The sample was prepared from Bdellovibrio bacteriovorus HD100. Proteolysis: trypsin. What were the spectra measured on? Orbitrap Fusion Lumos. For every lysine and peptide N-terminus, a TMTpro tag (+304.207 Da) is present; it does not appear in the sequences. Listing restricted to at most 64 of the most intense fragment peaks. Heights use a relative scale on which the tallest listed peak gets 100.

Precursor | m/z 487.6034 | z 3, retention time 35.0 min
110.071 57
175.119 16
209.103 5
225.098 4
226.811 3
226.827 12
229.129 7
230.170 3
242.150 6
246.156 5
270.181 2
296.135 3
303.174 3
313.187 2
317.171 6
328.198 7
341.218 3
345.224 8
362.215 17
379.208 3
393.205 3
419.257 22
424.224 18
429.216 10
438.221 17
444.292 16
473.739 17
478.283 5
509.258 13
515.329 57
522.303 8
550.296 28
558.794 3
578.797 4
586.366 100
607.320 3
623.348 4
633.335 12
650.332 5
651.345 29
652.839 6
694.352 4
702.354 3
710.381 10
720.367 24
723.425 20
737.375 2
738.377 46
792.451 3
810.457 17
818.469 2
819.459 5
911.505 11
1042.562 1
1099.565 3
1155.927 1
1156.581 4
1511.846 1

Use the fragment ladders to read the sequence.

The precursor, m/z 487.6034 with charge state 3+, has neutral mass 1459.788 Da.

y-ion series, C-terminus onward, starting at 19.018 (water plus a proton):
y1 175.119: +156.101 = R
y2 246.156: +71.037 = A
y3 345.224: +99.068 = V
y4 444.292: +99.068 = V
y5 515.329: +71.037 = A
y6 586.366: +71.037 = A
y7 723.425: +137.059 = H
y8 810.457: +87.032 = S
y9 911.505: +101.048 = T
y11 1099.565: +188.060 = maybe G + M, or S + T; order not shown
From the final y ion to the full peptide (MH+): 361.23 = G with the terminal +304.21

b ladder from the N-terminus, baseline proton = 1.007:
b 419.257: +418.250 = tentatively N, or G + G, after taking off the terminal +304.21
b 550.296: +131.039 = M
b 651.345: +101.049 = T
b 738.377: +87.032 = S

From b 419.257, y 1099.565 and the neutral mass: 57.02 = G

This spectrum was matched to GGMTSHAAVVAR, which has a computed mass of 1459.789 Da.

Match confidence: 0.99
Peaks accounted for: 175.119 y1 +R, 246.156 y2 +A, 345.224 y3 +V, 444.292 y4 +V, 515.329 y5 +A, 586.366 y6 +A, 723.425 y7 +H, 362.215 y7 2+, 810.457 y8 +S, 911.505 y9 +T, 1099.565 y11 +GM, 419.257 b2 +GG, 550.296 b3 +M, 651.345 b4 +T, 738.377 b5 +S, 438.221 b6 2+ +H, 473.739 b7 2+ +A, 509.258 b8 2+ +A, 558.794 b9 2+ +V, 229.129 y2-NH3, 328.198 y3-NH3, 792.451 y8-H2O, 633.335 b4-H2O, 720.367 b5-H2O, 429.216 b6-H2O 2+, 522.303 a3, 623.348 a4, 710.381 a5, 209.103 internal HA, 225.098 internal SH, 242.150 internal AAV, 270.181 internal AVV, 296.135 internal SHA, 341.218 internal AAVV, 379.208 internal HAAV, 110.071 imm. H